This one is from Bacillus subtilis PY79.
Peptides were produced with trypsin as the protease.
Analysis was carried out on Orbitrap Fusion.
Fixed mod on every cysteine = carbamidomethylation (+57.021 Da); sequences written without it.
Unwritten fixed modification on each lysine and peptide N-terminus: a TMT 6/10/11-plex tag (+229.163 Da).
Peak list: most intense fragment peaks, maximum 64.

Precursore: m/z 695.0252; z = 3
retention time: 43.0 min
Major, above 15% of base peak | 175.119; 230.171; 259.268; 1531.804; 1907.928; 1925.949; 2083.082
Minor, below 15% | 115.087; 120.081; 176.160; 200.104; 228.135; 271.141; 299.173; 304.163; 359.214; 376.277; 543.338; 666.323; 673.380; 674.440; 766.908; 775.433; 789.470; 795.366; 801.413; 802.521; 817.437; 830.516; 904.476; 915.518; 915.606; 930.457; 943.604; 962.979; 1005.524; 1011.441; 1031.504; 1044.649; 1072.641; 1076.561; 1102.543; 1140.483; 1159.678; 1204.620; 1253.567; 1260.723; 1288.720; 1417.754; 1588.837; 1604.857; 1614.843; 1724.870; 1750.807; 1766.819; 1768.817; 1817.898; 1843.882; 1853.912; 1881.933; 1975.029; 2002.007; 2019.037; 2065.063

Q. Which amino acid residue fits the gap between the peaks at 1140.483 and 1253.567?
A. The peaks are 113.084 apart, matching leucine or isoleucine (L/I) with residue mass 113.084.

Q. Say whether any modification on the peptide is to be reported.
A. No reportable modification.

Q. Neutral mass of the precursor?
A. 2082.054 Da = 3 × (m/z − 1.00728).

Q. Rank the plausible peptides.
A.
* ENKLESEENTFER (confidence 99%)

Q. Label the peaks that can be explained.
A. y1 (175.119), y2 (304.163), y5 (666.323), y6 (795.366), y8 (1011.441), y9 (1140.483), y10 (1253.567), y12 (1724.870), b1 (359.214), b3 (830.516), b4 (943.604), b5 (1072.641), b6 (1159.678), b7 (1288.720), b8 (1417.754), b9 (1531.804), b10-H2O (1614.843), a3 (802.521), a4 (915.606), a5 (1044.649), a7 (1260.723), precursor (2083.082), immonium F (120.081), whole tag (230.171)

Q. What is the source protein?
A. scyllo-inositol 2-dehydrogenase (NADP(+)) IolU (iolU, O05265), residues 292 to 304.